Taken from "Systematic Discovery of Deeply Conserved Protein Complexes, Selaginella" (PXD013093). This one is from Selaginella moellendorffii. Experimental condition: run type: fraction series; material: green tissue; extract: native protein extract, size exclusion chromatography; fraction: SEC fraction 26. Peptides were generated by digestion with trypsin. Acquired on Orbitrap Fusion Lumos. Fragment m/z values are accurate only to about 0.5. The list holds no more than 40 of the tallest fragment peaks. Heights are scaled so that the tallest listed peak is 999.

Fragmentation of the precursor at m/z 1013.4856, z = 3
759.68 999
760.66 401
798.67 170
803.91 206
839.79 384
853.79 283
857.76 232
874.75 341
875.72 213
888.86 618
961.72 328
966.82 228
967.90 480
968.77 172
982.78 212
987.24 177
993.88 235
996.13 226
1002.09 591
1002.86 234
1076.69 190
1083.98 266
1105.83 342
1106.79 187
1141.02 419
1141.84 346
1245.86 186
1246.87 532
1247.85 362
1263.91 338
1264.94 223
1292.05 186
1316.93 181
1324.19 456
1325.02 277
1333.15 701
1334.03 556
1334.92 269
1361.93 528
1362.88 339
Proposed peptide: HFGDEIVDYAVDPFVAGTSGSDPSSISIR
Match confidence: strong, 90%
Chemical formula: C134H200N34O47; Calculated mass: 3037.4305 Da; Matched intensity: 57%; Cleavages seen: 10 of 28; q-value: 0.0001; Precursor neutral mass: 3037.435 Da; Order taken from the database: H1-D4, E5-V7, D8-Y9, A10-V11, P13-A16, G17-T18, S19-G20, P23-R29
Peak labels: y7 = 759.68, y8 = 874.75, y9 = 961.72, y11 = 1105.83, y13 = 1263.91, y17 2+ = 839.79, y25 2+ = 1292.05, b7 = 798.67, b9 = 1076.69, b11 = 1246.87, b12 = 1361.93, b16 2+ = 888.86, b18 2+ = 967.90, y8-NH3 = 857.76, y13-H2O = 1245.86, y14-H2O = 1316.93, y7 iso1 = 760.66, y8 iso1 = 875.72, y11 iso1 = 1106.79, b11 iso1 = 1247.85, y13 iso1 = 1264.94, b12 iso1 = 1362.88